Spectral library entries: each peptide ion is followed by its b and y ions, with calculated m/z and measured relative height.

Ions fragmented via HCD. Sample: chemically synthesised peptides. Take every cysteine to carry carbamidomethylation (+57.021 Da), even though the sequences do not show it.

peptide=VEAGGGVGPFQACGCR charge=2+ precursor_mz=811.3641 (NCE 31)
175.119 -> 32 [y1]
229.118 -> 207 [b2]
300.155 -> 47 [b3]
335.150 -> 16 [y2]
357.177 -> 19 [b4]
392.171 -> 89 [y3]
414.198 -> 10 [b5]
471.220 -> 115 [b6]
498.213 -> 74 [y8^2+]
526.724 -> 100 [y9^2+]
552.202 -> 127 [y4]
570.288 -> 47 [b7]
576.258 -> 29 [y10^2+]
604.769 -> 18 [y11^2+]
623.239 -> 185 [y5]
627.310 -> 17 [b8]
633.279 -> 5 [y12^2+]
661.790 -> 14 [y13^2+]
697.309 -> 27 [y14^2+]
751.297 -> 113 [y6]
871.431 -> 5 [b10]
898.366 -> 37 [y7]
995.419 -> 377 [y8]
1052.440 -> 1000 [y9]
1151.508 -> 111 [y10]
1208.530 -> 85 [y11]
1265.551 -> 76 [y12]
1322.573 -> 98 [y13]
1393.610 -> 94 [y14]
1522.653 -> 3 [y15]

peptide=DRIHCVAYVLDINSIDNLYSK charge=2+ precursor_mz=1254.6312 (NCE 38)
147.113 -> 264 [y1]
234.145 -> 751 [y2]
272.135 -> 104 [b2]
385.219 -> 65 [b3]
397.208 -> 721 [y3]
510.292 -> 246 [y4]
522.278 -> 414 [b4]
624.335 -> 296 [y5]
671.832 -> 1000 [b11^2+]
682.309 -> 104 [b5]
728.374 -> 80 [b12^2+]
739.362 -> 243 [y6]
781.377 -> 312 [b6]
785.396 -> 64 [b13^2+]
852.414 -> 388 [b7]
1015.478 -> 376 [b8]
1053.521 -> 66 [y9]
1114.546 -> 443 [b9]
1227.630 -> 275 [b10]
1342.657 -> 527 [b11]
1455.741 -> 64 [b12]

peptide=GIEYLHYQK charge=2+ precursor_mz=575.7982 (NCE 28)
147.113 -> 269 [y1]
171.113 -> 687 [b2]
275.171 -> 161 [y2]
288.150 -> 15 [y4^2+]
300.155 -> 328 [b3]
426.224 -> 108 [y6^2+]
438.235 -> 399 [y3]
463.219 -> 117 [b4]
490.745 -> 463 [y7^2+]
547.287 -> 121 [y8^2+]
575.294 -> 596 [y4]
576.303 -> 1000 [b5]
688.378 -> 336 [y5]
713.362 -> 153 [b6]
851.441 -> 555 [y6]
876.425 -> 122 [b7]
980.484 -> 776 [y7]
1004.484 -> 146 [b8]

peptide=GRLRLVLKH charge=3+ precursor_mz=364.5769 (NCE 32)
156.077 -> 1000 [y1]
214.130 -> 41 [b2]
242.161 -> 124 [b4^2+]
284.172 -> 25 [y2]
298.703 -> 48 [b5^2+]
327.214 -> 14 [b3]
348.237 -> 100 [b6^2+]
397.256 -> 21 [y3]
404.779 -> 57 [b7^2+]
439.800 -> 15 [y7^2+]
468.827 -> 675 [b8^2+]
483.315 -> 9 [b4]
496.324 -> 14 [y4]
596.399 -> 6 [b5]
695.468 -> 24 [b6]
808.552 -> 29 [b7]

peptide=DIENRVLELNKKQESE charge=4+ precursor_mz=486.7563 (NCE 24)
148.060 -> 47 [y1]
229.118 -> 72 [b2]
235.092 -> 9 [y2]
314.656 -> 5 [b5^2+]
358.161 -> 5 [b3]
364.190 -> 3 [b6^2+]
374.695 -> 2 [y6^2+]
420.732 -> 3 [b7^2+]
488.259 -> 19 [y8^2+]
491.607 -> 7 [y12^3+]
529.621 -> 91 [y13^3+]
552.780 -> 33 [y9^2+]
572.636 -> 1000 [y14^3+]
599.655 -> 4 [b15^3+]
609.322 -> 36 [y10^2+]
610.330 -> 30 [y15^3+]
620.289 -> 5 [y5]
628.305 -> 7 [b5]
658.856 -> 5 [y11^2+]
727.373 -> 4 [b6]

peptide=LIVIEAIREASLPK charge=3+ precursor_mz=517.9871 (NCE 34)
147.113 -> 65 [y1]
227.175 -> 240 [b2]
244.166 -> 489 [y2]
326.244 -> 31 [b3]
357.250 -> 20 [y3]
444.282 -> 12 [y4]
457.277 -> 6 [y8^2+]
492.795 -> 46 [y9^2+]
515.319 -> 15 [y5]
557.317 -> 135 [y10^2+]
613.859 -> 316 [y11^2+]
644.361 -> 8 [y6]
663.393 -> 1000 [y12^2+]
719.935 -> 142 [y13^2+]
800.462 -> 15 [y7]
913.547 -> 9 [y8]
1113.626 -> 42 [y10]
1195.704 -> 27 [b11]
1226.710 -> 9 [y11]

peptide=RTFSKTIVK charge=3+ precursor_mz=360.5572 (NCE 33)
147.113 -> 1000 [y1]
246.181 -> 870 [y2]
258.156 -> 361 [b2]
359.265 -> 186 [y3]
361.203 -> 365 [b6^2+]
405.224 -> 514 [b3]
417.745 -> 76 [b7^2+]
460.313 -> 289 [y4]
492.257 -> 625 [b4]
588.408 -> 58 [y5]
620.352 -> 721 [b5]
721.399 -> 184 [b6]

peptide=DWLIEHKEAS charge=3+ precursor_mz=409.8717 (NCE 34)
106.050 -> 772 [y1]
177.087 -> 219 [y2]
286.145 -> 404 [y5^2+]
302.114 -> 674 [b2]
306.130 -> 24 [y3]
350.667 -> 317 [y6^2+]
407.209 -> 936 [y7^2+]
415.198 -> 49 [b3]
434.225 -> 749 [y4]
463.751 -> 1000 [y8^2+]
528.282 -> 51 [b4]
571.283 -> 759 [y5]
700.326 -> 813 [y6]
813.410 -> 198 [y7]
926.494 -> 22 [y8]

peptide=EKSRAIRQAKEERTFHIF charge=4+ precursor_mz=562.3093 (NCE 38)
166.086 -> 265 [y1]
279.170 -> 80 [y2]
421.254 -> 37 [b7^2+]
475.248 -> 19 [y7^2+]
485.283 -> 12 [b8^2+]
521.279 -> 23 [y12^3+]
528.297 -> 23 [b13^3+]
561.980 -> 48 [b14^3+]
584.849 -> 26 [b10^2+]
611.003 -> 123 [b15^3+]
649.370 -> 76 [b11^2+]
656.689 -> 1000 [b16^3+]
685.399 -> 66 [b6]
694.384 -> 27 [b17^3+]
713.892 -> 26 [b12^2+]
916.000 -> 33 [b15^2+]

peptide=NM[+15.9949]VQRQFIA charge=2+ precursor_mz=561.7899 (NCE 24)
203.139 -> 211 [y2]
262.086 -> 290 [b2]
361.154 -> 82 [b3]
387.190 -> 270 [b6^2+]
460.724 -> 1000 [b7^2+]
517.266 -> 612 [b8^2+]
634.367 -> 100 [y5]
762.426 -> 193 [y6]
773.372 -> 178 [b6]
861.494 -> 305 [y7]
920.441 -> 618 [b7]

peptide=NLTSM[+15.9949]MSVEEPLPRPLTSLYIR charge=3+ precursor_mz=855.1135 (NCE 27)
175.119 -> 122 [y1]
228.134 -> 242 [b2]
329.182 -> 162 [b3]
608.364 -> 119 [y10^2+]
713.432 -> 291 [y12^2+]
777.954 -> 186 [y13^2+]
842.475 -> 440 [y14^2+]
892.009 -> 196 [y15^2+]
935.525 -> 642 [y16^2+]
1001.046 -> 417 [y17^2+]
1074.563 -> 230 [y18^2+]
1118.079 -> 1000 [y19^2+]
1168.603 -> 683 [y20^2+]